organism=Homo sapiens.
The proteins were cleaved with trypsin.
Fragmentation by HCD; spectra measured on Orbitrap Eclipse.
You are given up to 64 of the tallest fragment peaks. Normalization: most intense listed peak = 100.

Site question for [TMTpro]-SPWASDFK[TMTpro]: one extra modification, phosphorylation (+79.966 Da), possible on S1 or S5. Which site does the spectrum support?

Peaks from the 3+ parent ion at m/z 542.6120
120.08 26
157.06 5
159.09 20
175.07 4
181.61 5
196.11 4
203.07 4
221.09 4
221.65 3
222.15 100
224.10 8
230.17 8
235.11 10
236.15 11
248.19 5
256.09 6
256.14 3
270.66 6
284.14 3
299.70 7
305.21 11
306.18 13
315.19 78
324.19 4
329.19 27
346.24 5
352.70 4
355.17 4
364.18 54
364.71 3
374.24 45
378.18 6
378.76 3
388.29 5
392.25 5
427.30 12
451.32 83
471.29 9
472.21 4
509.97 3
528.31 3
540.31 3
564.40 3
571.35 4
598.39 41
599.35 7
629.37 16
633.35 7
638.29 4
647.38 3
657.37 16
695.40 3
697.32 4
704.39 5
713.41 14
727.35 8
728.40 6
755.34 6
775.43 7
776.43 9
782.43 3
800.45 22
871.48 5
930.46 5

The ion evidence from b3 at 755.34, y4 at 800.45 and y5 at 871.48 matches a modified S1 and not a modification on S5. [TMTpro]-S[Phospho]PWASDFK[TMTpro], with S1 as the site.

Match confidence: 0.99
Peak identities:
451.32 → y1
598.39 → y2
299.70 → y2^2
713.41 → y3
800.45 → y4
871.48 → y5
472.21 → b1
755.34 → b3
695.40 → y3-H2O
782.43 → y4-H2O
471.29 → b2-H3PO4
657.37 → b3-H3PO4
728.40 → b4-H3PO4
930.46 → b6-H3PO4
727.35 → a3
355.17 → internal PWA
120.08 → imm. F
159.09 → imm. W
305.21 → intact tag